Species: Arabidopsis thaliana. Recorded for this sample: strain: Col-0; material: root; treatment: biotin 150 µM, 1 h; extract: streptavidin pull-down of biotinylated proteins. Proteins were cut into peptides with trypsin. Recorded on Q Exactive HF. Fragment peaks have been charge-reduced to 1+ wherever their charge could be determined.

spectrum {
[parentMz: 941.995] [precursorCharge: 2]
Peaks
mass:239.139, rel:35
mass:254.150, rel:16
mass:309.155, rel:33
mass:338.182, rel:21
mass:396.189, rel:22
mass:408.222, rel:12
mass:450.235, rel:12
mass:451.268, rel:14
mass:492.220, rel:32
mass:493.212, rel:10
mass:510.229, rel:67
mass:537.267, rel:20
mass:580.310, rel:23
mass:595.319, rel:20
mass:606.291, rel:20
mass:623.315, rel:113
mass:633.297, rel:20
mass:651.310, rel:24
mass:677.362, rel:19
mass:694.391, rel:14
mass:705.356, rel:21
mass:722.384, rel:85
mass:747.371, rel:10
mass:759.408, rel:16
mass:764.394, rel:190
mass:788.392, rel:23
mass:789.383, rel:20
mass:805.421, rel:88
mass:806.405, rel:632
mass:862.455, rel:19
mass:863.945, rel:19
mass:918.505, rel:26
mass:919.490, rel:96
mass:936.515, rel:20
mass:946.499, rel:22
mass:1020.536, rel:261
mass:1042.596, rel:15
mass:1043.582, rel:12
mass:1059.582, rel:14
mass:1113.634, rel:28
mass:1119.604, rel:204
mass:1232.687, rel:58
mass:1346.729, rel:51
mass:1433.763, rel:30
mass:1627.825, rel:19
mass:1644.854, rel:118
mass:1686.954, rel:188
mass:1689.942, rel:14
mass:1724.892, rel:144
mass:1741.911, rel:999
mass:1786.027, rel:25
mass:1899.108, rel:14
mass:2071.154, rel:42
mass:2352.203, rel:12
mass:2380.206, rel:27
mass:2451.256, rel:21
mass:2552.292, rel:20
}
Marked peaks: y2 +YR 338.182; y3 +I 451.268; y4 +E 580.310; y6 +PE 806.405; y7 +I 919.490; y8 +T 1020.536; y9 +V 1119.604; y10 +L 1232.687; y11 +N 1346.729; y12 +S 1433.763; y14 +PN 1644.854; y15 +P 1741.911; b2 +[Formyl]-IP 239.139; b4 +PN 450.235; b5 +S 537.267; b6 +N 651.310; b7 +L 764.394; y6-H2O 788.392; y6-NH3 789.383; y14-NH3 1627.825; y15-NH3 1724.892; y15-H2O^2+ 862.455; b6-H2O 633.297; b7-NH3 747.371; b9-H2O 946.499; b10-H2O 1059.582; a6 623.315; int. PPN 309.155; int. PPNS 396.189; int. PPNSN 510.229
Putative peptide: [Formyl]-IPPNSNLVTIPEEIYR, probability 90%
Share of listed intensity explained: 80%; Cleavages seen: 12 of 15